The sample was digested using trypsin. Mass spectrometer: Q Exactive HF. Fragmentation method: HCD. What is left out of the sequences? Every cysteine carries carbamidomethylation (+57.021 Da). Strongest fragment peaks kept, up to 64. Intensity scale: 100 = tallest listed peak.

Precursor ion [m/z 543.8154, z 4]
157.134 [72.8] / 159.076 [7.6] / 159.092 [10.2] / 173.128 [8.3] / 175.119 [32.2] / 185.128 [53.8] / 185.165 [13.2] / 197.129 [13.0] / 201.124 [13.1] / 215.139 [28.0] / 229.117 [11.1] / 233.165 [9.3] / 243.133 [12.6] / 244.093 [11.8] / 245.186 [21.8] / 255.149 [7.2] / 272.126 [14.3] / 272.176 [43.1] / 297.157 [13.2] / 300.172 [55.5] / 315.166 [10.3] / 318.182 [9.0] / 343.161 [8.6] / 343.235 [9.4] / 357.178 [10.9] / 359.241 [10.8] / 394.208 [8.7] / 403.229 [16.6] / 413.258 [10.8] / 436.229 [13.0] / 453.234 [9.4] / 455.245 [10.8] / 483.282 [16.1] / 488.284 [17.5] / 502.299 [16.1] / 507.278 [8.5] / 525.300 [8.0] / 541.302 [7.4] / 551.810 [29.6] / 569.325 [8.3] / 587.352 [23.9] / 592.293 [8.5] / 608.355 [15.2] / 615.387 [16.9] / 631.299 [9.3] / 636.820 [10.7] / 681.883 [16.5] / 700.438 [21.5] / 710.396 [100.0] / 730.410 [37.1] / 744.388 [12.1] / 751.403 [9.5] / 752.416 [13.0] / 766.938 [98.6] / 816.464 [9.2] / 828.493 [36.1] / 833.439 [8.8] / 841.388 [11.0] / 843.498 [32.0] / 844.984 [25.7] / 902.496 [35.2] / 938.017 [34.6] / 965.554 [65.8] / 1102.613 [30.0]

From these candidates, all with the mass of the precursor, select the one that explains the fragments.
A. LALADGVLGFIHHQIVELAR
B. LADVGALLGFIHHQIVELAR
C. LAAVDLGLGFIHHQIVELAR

Pick A, LALADGVLGFIHHQIVELAR.

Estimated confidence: very strong, 99%
Peak assignments: a2 157.134, y1 175.119, b2 185.128, internal VE-CO 201.124, internal EL-CO 215.139, internal VE 229.117, internal EL 243.133, internal ADG 244.093, internal DGV 272.126, internal LGF 318.182, internal ADGV 343.161, internal LADG 357.178, y3 359.241, y8++ 483.282, y4 488.284, b6 541.302, y9++ 551.810, y5 587.352, y10++ 608.355, y11++ 681.883, y6 700.438, y12++ 710.396, y13++ 766.938, y7 828.493, y15++ 844.984, y16++ 902.496, y17++ 938.017, y8 965.554, y9 1102.613